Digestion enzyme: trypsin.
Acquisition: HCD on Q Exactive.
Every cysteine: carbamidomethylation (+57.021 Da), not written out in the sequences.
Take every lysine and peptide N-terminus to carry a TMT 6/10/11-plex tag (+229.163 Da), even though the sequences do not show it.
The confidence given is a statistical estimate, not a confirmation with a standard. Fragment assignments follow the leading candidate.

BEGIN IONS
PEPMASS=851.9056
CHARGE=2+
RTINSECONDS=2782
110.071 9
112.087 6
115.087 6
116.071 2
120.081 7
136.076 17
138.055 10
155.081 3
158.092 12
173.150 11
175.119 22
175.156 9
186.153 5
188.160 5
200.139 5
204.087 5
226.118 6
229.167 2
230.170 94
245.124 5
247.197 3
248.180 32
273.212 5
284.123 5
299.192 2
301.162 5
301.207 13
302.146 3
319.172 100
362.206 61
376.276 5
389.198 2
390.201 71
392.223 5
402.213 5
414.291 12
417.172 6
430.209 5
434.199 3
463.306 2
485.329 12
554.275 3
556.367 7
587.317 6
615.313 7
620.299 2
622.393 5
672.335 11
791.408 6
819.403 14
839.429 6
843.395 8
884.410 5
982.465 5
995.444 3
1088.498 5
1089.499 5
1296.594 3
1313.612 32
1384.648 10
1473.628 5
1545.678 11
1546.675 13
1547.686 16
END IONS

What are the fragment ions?
y1: 175.119
y3: 319.172
y4: 434.199
y6: 620.299
y8: 884.410
y10: 1088.498
y12: 1313.612
b1: 390.201
b3: 615.313
b4: 672.335
b5: 819.403
b6: 982.465
b10: 1384.648
y1-NH3: 158.092
y2-NH3: 245.124
y3-H2O: 301.162
y3-NH3: 302.146
y4-NH3: 417.172
y12-NH3: 1296.594
a1: 362.206
a3: 587.317
a5: 791.408
precursor-NH3²⁺: 843.395
internal-PQ: 226.118
internal-PQGF: 430.209
immonium R-NH3: 112.087
immonium F: 120.081
immonium Y: 136.076
tag ion: 230.170
y10 isotope: 1089.499

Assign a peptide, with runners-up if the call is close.
CPQGFYTSVDGSR
Estimated confidence: 99%